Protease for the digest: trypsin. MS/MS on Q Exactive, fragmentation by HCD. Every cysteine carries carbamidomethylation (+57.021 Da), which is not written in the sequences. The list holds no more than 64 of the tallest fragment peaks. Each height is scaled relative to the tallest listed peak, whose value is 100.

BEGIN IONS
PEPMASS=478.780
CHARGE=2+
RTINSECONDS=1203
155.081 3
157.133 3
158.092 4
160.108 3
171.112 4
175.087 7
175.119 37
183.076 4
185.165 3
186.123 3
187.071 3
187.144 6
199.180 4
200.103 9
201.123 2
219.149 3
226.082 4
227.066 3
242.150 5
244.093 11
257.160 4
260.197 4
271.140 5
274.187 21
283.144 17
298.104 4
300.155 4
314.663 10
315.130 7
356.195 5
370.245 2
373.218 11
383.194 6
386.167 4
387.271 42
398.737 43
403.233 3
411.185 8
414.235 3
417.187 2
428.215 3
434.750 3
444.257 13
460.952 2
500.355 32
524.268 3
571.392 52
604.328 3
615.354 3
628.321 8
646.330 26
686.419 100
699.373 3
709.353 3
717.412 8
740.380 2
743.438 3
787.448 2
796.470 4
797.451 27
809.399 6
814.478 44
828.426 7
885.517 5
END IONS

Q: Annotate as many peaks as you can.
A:
y1	175.119
y2	274.187
y3	387.271
y4	500.355
y5	571.392
y6	686.419
y7	814.478
y8	885.517
b3	271.140
b4	386.167
y1-NH3	158.092
y2-NH3	257.160
y3-NH3	370.245
y7-H2O	796.470
y7-NH3	797.451
y7-H2O 2+	398.737
y8-NH3 2+	434.750
internal-DA	187.071
internal-AQ	200.103
internal-QD	244.093
internal-DAL	300.155
internal-AQD	315.130
internal-QDAL	428.215

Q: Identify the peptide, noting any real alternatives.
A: AAQDALLVR
Confidence in the match: 99%
Next best: nothing close